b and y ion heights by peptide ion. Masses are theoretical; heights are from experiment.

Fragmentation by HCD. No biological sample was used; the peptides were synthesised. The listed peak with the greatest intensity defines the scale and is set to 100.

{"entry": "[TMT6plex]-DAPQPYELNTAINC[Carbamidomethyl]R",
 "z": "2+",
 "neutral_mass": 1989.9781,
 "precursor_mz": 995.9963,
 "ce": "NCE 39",
 "peak_mz": [175.1190, 335.1496, 345.1971, 416.2343, 449.1925, 513.2870, 562.2766, 633.3137, 641.3456, 734.3614, 738.3984, 848.4043, 901.4617, 961.4884, 1030.5043, 1090.5310, 1143.5884, 1253.5942, 1257.6312, 1350.6471, 1358.6790, 1429.7161, 1575.7584, 1646.7955],
 "RelativeIntensity": [11, 6, 100, 52, 8, 15, 4, 6, 45, 6, 2, 6, 5, 13, 9, 5, 3, 4, 3, 25, 1, 1, 10, 6],
 "assignment": ["y1", "y2", "b1", "b2", "y3", "b3", "y4", "y5", "b4", "y6", "b5", "y7", "b6", "y8", "b7", "y9", "b8", "y10", "b9", "y11", "b10", "b11", "y13", "y14"]}

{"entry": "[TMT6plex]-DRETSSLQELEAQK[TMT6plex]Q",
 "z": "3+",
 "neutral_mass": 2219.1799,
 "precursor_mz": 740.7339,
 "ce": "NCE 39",
 "peak_mz": [147.0764, 251.1528, 315.6741, 345.1971, 366.1979, 409.7139, 453.2299, 501.2982, 504.3343, 509.7720, 573.8013, 630.3409, 632.3929, 638.3226, 694.8646, 703.4300, 731.3885, 745.4066, 759.3859, 832.4726, 860.4517, 905.4526, 938.5023, 945.5566, 1018.5367, 1074.5992, 1146.5952, 1275.6378],
 "RelativeIntensity": [58, 13, 5, 87, 4, 4, 39, 9, 61, 27, 100, 10, 23, 95, 13, 53, 5, 6, 13, 32, 8, 16, 7, 9, 17, 7, 7, 10],
 "assignment": ["y1", "b2^2", "b3^2", "b1", "b4^2", "b5^2", "b6^2", "b2", "y2", "b7^2", "b8^2", "b3", "y3", "b9^2", "b10^2", "y4", "b4", "y11^2", "b11^2", "y5", "y13^2", "b6", "y14^2", "y6", "b7", "y7", "b8", "b9"]}

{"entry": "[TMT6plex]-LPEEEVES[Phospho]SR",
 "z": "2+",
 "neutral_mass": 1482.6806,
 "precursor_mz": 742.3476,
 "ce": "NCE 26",
 "peak_mz": [175.1190, 262.1510, 343.2543, 429.1494, 569.3496, 698.3922, 827.4348, 926.5032, 1055.5458, 1141.4409],
 "RelativeIntensity": [19, 35, 100, 2, 9, 11, 20, 12, 5, 5],
 "assignment": ["y1", "y2", "b1", "y3", "b3", "b4", "b5", "b6", "b7", "y9"]}

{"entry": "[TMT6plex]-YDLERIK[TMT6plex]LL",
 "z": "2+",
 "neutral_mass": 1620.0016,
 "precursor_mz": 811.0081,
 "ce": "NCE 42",
 "peak_mz": [393.2336, 436.3181, 453.7478, 500.8394, 508.2605, 557.3815, 602.4438, 621.3445, 688.9188, 715.5280, 745.4608, 750.3871, 871.6290, 906.4882, 1000.6716, 1019.5723, 1113.7557, 1228.7826],
 "RelativeIntensity": [23, 9, 7, 10, 100, 39, 39, 19, 19, 24, 9, 33, 17, 12, 11, 13, 38, 10],
 "assignment": ["b1", "y5^2", "b5^2", "y6^2", "b2", "y7^2", "y3", "b3", "b7^2", "y4", "b8^2", "b4", "y5", "b5", "y6", "b6", "y7", "y8"]}